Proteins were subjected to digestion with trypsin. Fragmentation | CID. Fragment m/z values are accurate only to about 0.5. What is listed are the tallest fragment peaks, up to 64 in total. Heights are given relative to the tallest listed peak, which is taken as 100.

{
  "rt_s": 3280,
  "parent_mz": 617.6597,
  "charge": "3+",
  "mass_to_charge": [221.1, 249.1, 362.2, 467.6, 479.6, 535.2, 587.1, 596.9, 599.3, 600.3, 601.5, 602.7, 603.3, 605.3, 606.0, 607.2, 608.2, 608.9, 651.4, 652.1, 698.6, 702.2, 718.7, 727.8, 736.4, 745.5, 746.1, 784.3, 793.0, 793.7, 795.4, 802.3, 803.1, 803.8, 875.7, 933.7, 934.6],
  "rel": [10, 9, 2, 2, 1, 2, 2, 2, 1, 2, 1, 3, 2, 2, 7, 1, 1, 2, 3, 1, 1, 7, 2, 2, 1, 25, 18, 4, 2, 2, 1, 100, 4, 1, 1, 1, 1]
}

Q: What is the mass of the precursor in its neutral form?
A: With 1.00728 as the proton mass, (m/z − 1.00728) × 3 = 1849.957 Da.

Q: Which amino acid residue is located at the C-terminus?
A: K = lysine.

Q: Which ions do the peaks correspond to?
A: y14^2 at 802.3 | y13^2 at 745.5 | a2 at 221.1 | b2 at 249.1 | y12^2 at 702.2 | y14-H2O^2 at 793.0 | y14^3 at 535.2 | y10^2 at 587.1 | b3 at 362.2

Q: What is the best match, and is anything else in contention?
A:
  TFISTENMRDTIPVVK, probability 0.99

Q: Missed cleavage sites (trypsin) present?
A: missed=1; after R9.